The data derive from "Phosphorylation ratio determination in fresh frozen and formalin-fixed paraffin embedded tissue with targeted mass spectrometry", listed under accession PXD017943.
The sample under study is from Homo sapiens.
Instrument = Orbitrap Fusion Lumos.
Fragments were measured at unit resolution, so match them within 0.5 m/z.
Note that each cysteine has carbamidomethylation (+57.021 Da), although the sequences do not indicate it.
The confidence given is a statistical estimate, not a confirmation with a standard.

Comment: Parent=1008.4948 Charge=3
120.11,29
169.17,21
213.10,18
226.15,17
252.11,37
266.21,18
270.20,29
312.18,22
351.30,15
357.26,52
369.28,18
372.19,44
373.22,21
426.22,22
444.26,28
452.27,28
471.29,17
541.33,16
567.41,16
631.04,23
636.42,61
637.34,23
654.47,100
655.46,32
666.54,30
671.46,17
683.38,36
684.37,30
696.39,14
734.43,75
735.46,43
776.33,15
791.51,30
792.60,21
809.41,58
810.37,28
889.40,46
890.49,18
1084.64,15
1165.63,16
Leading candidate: no peptide assigned
Precursor neutral mass: 3022.463 Da